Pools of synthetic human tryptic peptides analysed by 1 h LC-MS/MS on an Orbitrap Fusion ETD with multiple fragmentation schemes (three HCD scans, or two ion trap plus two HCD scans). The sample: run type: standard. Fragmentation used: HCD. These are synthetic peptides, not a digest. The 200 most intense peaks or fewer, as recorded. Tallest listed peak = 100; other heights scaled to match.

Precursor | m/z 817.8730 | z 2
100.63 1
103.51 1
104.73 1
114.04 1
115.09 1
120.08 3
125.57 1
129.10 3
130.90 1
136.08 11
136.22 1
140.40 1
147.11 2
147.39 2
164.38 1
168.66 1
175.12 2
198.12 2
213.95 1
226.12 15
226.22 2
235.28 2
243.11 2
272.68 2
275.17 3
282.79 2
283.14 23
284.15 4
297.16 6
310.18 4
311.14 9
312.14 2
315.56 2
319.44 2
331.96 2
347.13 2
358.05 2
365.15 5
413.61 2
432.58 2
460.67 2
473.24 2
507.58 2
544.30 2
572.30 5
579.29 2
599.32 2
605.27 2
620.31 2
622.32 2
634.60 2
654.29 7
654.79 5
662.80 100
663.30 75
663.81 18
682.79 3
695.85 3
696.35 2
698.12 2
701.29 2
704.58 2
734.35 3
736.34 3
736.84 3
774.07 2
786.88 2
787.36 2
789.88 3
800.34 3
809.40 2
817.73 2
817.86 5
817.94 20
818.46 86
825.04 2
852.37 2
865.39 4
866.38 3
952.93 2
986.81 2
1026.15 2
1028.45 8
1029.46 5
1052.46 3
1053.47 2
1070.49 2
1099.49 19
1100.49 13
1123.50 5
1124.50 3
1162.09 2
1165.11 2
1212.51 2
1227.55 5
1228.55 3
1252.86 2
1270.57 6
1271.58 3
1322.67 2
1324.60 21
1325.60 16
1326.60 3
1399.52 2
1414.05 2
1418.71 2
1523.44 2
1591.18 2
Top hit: YFPQAYMNFYYK, 0.99
Modifications: none | Elemental formula: C82H103N15O19S | Monoisotopic mass: 1633.7275 Da | Mass error: +2.4 ppm | Intensity explained: 60% | Measured neutral mass: 1633.731 Da
Marked peaks: 147.11 -> y1, 310.18 -> y2, 473.24 -> y3, 620.31 -> y4, 734.35 -> y5, 865.39 -> y6, 1028.45 -> y7, 1099.49 -> y8, 1227.55 -> y9, 1324.60 -> y10, 662.80 -> y10^2, 736.34 -> y11^2, 311.14 -> b2, 129.10 -> y1-H2O, 654.29 -> y10-NH3^2, 283.14 -> a2, 198.12 -> int PQ-CO, 226.12 -> int PQ, 297.16 -> int PQA, 120.08 -> immonium F, 136.08 -> immonium Y, 284.15 -> a2+i, 312.14 -> b2+i, 654.79 -> y10-NH3^2+i, 663.30 -> y10^2+i, 663.81 -> y10^2+2i, 736.84 -> y11^2+i, 1029.46 -> y7+i, 1100.49 -> y8+i, 1325.60 -> y10+i, 1326.60 -> y10+2i